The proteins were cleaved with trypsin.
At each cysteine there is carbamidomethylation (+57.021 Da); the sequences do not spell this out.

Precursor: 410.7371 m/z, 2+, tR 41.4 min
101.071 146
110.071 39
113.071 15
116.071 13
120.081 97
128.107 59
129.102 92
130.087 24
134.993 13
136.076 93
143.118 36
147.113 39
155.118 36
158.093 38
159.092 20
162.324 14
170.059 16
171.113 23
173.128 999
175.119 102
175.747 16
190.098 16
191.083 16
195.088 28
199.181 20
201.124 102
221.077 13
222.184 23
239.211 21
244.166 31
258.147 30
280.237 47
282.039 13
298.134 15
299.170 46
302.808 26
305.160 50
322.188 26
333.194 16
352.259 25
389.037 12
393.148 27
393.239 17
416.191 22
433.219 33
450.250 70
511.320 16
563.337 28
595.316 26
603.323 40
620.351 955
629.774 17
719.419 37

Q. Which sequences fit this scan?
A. TVGLQFR
Match confidence: 99%
Not ruled out: -

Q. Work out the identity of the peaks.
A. 101.071 imm. Q, 120.081 imm. F, 143.118 int(GL-CO), 158.093 y(1)-NH3, 171.113 int(GL), 173.128 a(2), 175.119 y(1), 201.124 b(2), 258.147 b(3), 299.170 int(GLQ), 305.160 y(2)-NH3, 322.188 y(2), 433.219 y(3)-NH3, 450.250 y(3), 563.337 y(4), 603.323 y(5)-NH3, 620.351 y(5), 719.419 y(6)

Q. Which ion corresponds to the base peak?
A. m/z: 173.128 | Ion: a(2) | Description: the first 2 residues (TV), charge 1+, minus CO